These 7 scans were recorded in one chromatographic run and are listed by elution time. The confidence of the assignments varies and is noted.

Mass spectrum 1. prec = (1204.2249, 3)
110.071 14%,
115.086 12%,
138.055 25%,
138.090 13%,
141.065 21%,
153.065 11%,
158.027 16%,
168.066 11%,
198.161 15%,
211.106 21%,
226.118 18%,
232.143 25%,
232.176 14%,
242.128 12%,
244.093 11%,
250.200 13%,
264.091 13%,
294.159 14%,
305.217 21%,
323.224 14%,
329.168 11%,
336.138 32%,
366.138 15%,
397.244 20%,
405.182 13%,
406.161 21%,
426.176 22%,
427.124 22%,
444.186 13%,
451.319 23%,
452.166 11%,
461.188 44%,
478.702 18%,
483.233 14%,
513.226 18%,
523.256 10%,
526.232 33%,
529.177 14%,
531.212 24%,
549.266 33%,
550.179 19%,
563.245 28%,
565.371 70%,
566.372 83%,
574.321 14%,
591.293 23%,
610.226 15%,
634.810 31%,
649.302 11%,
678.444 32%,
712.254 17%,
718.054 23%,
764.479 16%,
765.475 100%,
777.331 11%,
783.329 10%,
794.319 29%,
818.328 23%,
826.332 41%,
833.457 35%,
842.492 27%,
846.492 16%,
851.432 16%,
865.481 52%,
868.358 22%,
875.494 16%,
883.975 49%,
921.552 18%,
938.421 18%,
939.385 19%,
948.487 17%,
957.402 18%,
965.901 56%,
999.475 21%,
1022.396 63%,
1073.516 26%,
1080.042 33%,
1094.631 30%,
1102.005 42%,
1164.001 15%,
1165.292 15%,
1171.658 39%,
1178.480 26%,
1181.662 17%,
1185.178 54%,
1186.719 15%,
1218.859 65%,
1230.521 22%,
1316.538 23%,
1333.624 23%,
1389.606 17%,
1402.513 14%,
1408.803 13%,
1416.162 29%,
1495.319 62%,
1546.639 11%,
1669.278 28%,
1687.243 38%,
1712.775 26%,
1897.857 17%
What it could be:
1. (+304.21)-DSDC(+57.02)SSLC(+57.02)TSESMDYGTNLSTDLSLNK(+304.21) selected as M+2 (prob. 90%)
Identified fragments:
* 451.319 = y1
* 565.371 = y2
* 566.372 = y2 M+1
* 678.444 = y3
* 765.475 = y4
* 865.481 = y13++
* 1094.631 = y7
* 1181.662 = y8
* 1408.803 = y10
* 1546.639 = b11

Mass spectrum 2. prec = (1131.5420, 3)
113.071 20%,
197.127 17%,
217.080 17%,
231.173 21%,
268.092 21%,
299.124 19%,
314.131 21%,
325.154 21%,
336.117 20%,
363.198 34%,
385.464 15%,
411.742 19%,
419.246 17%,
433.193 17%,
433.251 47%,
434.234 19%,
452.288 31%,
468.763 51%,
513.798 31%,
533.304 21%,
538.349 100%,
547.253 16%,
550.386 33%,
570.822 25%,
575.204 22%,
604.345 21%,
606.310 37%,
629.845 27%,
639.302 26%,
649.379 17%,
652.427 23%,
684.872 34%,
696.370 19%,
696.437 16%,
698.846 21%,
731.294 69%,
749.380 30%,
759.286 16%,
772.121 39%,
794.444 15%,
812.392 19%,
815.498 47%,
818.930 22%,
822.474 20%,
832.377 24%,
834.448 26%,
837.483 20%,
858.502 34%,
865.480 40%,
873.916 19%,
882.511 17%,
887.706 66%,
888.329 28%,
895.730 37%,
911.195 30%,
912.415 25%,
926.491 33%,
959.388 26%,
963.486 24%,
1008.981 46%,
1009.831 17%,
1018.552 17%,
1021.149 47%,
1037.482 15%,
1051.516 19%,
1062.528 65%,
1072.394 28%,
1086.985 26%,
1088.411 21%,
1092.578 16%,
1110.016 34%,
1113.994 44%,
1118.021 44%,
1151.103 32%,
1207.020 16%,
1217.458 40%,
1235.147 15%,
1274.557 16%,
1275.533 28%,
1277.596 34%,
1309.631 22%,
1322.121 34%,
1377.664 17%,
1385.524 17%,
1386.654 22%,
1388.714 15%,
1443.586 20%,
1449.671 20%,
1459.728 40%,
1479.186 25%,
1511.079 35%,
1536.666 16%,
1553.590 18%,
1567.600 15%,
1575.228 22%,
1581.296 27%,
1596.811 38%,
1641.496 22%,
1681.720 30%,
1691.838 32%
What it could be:
1. (+304.21)-FRGAGAASSTDSLDTLSN(+0.98)GPEGC(+57.02)MVAVATSR selected as M+2 (prob. 65%)
Identified fragments:
* 363.198 = y3
* 434.234 = y4
* 452.288 = b1
* 533.304 = y5
* 604.345 = y6
* 639.302 = y12++
* 812.392 = b14-NH3++
* 834.448 = y8
* 1051.516 = y10
* 1092.578 = b9-NH3
* 1277.596 = y12
* 1449.671 = y14
* 1479.186 = b27++
* 1536.666 = y15

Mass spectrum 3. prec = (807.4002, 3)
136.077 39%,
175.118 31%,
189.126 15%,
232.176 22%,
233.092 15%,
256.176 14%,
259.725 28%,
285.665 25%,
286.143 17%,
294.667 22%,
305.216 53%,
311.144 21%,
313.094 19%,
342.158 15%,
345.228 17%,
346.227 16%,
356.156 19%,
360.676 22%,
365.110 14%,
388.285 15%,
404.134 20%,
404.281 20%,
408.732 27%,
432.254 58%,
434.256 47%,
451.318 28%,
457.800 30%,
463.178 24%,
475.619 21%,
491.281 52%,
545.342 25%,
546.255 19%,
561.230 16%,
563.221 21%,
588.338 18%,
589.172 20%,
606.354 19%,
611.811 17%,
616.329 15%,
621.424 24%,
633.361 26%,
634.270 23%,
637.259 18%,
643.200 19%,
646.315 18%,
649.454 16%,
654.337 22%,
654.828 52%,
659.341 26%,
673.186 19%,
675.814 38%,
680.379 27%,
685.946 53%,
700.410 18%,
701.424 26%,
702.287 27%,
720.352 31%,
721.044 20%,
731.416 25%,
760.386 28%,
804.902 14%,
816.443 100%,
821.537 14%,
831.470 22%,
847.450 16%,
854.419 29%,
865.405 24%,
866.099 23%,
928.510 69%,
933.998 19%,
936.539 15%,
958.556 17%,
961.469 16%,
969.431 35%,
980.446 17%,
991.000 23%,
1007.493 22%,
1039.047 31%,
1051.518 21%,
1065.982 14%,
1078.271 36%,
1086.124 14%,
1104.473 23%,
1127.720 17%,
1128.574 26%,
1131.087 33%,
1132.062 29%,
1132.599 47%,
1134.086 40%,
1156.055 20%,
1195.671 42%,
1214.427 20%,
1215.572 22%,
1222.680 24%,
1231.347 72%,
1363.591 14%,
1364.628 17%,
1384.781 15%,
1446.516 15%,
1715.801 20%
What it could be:
1. (+304.21)-EGPIDLGAC(+57.02)NQDDWISAVR (prob. 99%)
Identified fragments:
* 175.118 = y1
* 256.176 = y2-H2O
* 305.216 = whole tag
* 345.228 = y3
* 432.254 = y4
* 434.256 = b1
* 491.281 = b2
* 545.342 = y5
* 588.338 = b3
* 701.424 = b4
* 731.416 = y6
* 816.443 = b5
* 961.469 = y8
* 1363.591 = y11

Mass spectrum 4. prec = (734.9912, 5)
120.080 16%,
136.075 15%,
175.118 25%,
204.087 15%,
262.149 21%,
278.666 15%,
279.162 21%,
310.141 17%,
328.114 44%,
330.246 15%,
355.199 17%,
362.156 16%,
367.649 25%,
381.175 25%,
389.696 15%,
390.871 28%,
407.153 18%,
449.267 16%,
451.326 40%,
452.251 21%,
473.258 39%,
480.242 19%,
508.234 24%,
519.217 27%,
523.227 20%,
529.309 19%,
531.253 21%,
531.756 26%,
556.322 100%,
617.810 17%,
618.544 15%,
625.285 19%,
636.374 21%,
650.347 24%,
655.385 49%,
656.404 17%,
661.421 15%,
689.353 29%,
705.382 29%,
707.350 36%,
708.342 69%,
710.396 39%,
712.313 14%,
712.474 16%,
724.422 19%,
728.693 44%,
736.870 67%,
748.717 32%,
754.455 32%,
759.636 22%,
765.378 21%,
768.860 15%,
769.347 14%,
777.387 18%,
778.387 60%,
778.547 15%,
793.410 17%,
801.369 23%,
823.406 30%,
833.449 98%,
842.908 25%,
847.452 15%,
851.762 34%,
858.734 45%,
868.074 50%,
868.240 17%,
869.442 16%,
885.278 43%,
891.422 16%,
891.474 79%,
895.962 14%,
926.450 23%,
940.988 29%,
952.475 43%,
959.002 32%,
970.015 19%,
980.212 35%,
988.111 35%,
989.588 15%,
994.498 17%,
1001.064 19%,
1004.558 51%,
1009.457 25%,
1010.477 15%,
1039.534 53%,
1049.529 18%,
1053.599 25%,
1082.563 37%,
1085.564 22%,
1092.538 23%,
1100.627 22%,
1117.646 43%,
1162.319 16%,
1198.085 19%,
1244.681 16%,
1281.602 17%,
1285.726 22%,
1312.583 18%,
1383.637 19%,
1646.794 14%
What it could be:
1. (+304.21)-SGEEALIIPPDAVAVDC(+57.02)K(+304.21)DPDDVVPVGQR selected as M+1 (prob. 90%)
Identified fragments:
* 175.118 = y1
* 278.666 = y5++
* 310.141 = internal PPD
* 328.114 = internal DPD
* 381.175 = internal PPDA
* 449.267 = b2
* 480.242 = internal PPDAV
* 556.322 = y5
* 655.385 = y6
* 707.350 = b4
* 748.717 = y18+++
* 754.455 = y7
* 778.387 = b5
* 851.762 = y21+++
* 891.474 = b6
* 952.475 = y14++
* 1004.558 = b7
* 1117.646 = b8

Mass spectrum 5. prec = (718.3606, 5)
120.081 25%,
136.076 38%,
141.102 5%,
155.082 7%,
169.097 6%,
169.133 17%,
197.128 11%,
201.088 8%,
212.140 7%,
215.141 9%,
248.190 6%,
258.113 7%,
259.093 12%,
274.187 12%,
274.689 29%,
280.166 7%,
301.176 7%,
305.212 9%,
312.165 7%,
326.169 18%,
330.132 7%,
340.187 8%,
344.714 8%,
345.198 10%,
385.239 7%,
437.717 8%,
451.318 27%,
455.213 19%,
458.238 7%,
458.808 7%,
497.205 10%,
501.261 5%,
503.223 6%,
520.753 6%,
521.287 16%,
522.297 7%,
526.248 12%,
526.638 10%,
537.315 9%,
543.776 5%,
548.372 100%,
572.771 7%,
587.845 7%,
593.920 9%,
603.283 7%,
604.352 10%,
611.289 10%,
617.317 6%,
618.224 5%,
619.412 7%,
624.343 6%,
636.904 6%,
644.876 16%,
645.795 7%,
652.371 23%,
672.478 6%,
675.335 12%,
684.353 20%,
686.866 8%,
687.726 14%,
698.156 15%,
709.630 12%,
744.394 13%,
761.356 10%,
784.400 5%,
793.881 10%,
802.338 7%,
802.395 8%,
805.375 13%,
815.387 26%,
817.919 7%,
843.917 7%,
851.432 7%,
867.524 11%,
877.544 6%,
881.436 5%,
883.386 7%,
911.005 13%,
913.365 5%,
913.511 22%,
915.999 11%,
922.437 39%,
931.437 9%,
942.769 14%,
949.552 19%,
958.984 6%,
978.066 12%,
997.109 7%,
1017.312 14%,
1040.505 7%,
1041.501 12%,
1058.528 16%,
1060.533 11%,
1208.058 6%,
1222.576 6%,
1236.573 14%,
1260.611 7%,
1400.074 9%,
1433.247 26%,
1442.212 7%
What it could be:
1. (+304.21)-TDYMVGSYGPRAEEYEFLTPVEEAPK(+304.21) selected as M+1 (prob. 85%)
Identified fragments:
* 120.081 = Imm-F
* 136.076 = Imm-Y
* 274.689 = y2++
* 305.212 = whole tag
* 326.169 = internal PVE
* 330.132 = internal AEE
* 451.318 = y1
* 455.213 = internal PVEE
* 521.287 = b2
* 526.248 = internal PVEEA
* 537.315 = y7++
* 548.372 = y2
* 587.845 = y8++
* 619.412 = y3
* 684.353 = b3
* 815.387 = b4
* 922.437 = b14-NH3++
* 1040.505 = b7-H2O
* 1041.501 = b7-H2O M+1
* 1058.528 = b7
* 1260.611 = b9-H2O

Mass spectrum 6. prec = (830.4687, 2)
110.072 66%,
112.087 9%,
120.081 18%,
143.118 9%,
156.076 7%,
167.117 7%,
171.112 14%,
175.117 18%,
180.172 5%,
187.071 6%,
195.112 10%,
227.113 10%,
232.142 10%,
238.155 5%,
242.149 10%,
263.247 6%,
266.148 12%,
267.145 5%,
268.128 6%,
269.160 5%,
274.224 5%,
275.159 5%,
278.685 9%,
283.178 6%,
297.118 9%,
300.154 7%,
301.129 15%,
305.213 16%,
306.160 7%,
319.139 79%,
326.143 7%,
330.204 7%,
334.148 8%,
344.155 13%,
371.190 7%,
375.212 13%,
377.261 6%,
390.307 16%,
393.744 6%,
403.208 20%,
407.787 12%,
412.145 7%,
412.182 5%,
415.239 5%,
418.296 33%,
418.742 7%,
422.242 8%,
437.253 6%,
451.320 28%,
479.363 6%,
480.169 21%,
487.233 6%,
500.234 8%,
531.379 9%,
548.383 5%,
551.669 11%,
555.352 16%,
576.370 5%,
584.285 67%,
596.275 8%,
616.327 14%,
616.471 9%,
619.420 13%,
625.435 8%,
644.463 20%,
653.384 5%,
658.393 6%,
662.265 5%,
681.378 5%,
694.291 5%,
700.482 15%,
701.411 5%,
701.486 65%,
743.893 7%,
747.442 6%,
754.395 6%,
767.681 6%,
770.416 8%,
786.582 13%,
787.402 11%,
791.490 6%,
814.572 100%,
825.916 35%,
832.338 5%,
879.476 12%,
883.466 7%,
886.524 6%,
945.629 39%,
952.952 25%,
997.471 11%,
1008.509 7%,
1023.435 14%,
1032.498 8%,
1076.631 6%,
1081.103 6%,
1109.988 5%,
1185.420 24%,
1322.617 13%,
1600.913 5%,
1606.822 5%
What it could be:
1. (+304.21)-LILGLMMPPAHY (prob. 99%)
Identified fragments:
* 110.072 = Imm-H
* 266.148 = internal PPA
* 301.129 = y2-H2O
* 305.213 = whole tag
* 319.139 = y2
* 390.307 = a1
* 403.208 = internal PPAH
* 415.239 = internal LGLM
* 418.296 = b1
* 487.233 = y4
* 531.379 = b2
* 584.285 = y5
* 616.471 = a3
* 644.463 = b3
* 701.486 = b4
* 814.572 = b5

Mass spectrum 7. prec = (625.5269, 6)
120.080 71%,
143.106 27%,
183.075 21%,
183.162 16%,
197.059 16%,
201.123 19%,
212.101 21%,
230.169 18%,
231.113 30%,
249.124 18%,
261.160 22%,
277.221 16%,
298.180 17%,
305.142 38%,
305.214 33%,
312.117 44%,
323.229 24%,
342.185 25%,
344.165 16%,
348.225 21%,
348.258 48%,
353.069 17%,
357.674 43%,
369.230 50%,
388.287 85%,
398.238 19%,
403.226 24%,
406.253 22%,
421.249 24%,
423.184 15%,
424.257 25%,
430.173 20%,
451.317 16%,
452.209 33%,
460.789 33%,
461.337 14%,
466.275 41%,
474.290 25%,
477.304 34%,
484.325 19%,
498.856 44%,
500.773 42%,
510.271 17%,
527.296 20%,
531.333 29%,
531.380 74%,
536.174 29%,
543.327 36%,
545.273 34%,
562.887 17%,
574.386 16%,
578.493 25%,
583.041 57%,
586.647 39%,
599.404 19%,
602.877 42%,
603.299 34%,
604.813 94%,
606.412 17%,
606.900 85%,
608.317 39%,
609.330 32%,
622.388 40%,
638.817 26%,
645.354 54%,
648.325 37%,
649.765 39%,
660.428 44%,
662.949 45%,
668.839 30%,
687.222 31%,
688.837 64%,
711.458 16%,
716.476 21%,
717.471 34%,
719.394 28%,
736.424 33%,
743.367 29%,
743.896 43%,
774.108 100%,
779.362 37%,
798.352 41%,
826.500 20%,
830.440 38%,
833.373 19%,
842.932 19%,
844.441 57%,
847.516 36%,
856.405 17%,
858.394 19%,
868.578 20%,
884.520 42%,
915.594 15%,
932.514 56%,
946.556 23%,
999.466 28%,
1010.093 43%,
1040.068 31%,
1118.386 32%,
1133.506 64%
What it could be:
1. (+304.21)-IVGYFVSGC(+57.02)DPSIMGIGPVPAISGALK(+304.21)K(+304.21) selected as M+2 (prob. 55%)
Identified fragments:
* 120.080 = Imm-F
* 305.214 = whole tag
* 451.317 = y1
* 498.856 = y3++
* 562.887 = y5++
* 574.386 = b3
* 606.412 = y6++
* 662.949 = y7++
* 884.520 = b5

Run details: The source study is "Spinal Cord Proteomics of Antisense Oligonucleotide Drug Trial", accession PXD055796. The material is from Homo sapiens. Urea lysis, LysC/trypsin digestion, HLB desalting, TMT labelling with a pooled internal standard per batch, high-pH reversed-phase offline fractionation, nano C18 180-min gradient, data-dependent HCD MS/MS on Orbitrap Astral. Sample details: run type: fraction series; material: spinal cord tissue; extract: high-pH reversed-phase peptide fraction; fraction: 58. Proteolytic enzyme: trypsin. The measurements used Orbitrap Astral as the mass spectrometer and HCD for fragmentation.